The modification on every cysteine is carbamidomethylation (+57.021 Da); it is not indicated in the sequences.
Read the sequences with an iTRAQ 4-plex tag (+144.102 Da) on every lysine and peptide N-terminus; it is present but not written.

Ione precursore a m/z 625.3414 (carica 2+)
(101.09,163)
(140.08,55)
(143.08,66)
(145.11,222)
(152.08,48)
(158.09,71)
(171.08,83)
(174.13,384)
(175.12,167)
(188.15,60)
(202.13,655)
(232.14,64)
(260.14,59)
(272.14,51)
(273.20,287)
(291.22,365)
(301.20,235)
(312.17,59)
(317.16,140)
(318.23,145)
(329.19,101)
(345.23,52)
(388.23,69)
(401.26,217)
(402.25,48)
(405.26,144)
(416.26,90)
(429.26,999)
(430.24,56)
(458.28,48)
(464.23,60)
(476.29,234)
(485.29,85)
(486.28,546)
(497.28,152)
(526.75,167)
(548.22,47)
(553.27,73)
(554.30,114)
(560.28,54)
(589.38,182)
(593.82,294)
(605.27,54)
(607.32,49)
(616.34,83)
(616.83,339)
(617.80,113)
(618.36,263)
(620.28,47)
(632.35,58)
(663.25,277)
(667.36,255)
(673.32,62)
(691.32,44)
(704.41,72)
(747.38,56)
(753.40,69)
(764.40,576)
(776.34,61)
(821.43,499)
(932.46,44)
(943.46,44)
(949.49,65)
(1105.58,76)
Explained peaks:
291.22  y(1)
616.83  parent-NH3²⁺
273.20  y(1)-H2O
618.36  y(4)
145.11  whole tag
416.26  b(3)
485.29  b(4)-H2O
616.34  parent-H2O²⁺
232.14  b(1)
632.35  b(5)
345.23  b(2)
402.25  y(2)-H2O
Match: SIASEPTEK
Reliability: probable, 90%
Competing matches: none close
Modified residues: only the fixed ones | Explained intensity: 19% | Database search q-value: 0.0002 | Source protein: Integrin alpha-1 (ITGA1, P56199) | Location: 329-337 | Protein's organism: Homo sapiens | Residues whose order the peaks leave open: S4-E5, P6-E8

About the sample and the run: Source organism: Homo sapiens. Conditions of this sample: material: brain vessel tissue; groups in itraq mix: control and three intracranial aneurysm subgroups (pooled). The digest was prepared with trypsin. Instrument: LTQ Orbitrap; fragmentation: HCD.